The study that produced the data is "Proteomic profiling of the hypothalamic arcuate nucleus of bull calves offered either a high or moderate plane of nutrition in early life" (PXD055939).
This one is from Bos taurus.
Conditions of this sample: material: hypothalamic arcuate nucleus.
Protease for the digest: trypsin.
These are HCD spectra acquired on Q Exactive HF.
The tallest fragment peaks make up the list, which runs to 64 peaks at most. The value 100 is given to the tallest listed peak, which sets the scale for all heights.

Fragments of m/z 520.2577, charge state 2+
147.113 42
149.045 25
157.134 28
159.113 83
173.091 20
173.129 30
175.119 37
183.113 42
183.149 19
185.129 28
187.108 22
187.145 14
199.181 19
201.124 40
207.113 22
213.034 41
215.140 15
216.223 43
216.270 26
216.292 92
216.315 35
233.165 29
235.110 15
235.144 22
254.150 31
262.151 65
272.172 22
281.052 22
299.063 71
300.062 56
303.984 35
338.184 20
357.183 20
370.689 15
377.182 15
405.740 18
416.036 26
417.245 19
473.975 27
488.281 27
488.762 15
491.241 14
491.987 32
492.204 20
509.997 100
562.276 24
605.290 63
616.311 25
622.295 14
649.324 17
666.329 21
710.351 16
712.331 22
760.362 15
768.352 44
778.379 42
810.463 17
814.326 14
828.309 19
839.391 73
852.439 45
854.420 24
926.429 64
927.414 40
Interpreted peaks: 175.12 -> y1 | 262.15 -> y2 | 377.18 -> y3 | 492.20 -> y4 | 605.29 -> y5 | 768.35 -> y6 | 839.39 -> y7 | 926.43 -> y8 | 201.12 -> b2 | 183.11 -> b2-H2O | 254.15 -> b3-H2O | 760.36 -> b7-H2O | 173.13 -> a2
Leading candidate: LSAYLDDSR
ID confidence: 0.99
Mods: none; Molecular formula: C44H70N12O17; Precursor mass error: +2.6 ppm; From protein: Focadhesin (FOCAD, A0A3Q1MN26); Species: Bos taurus; Observed mass: 1038.501 Da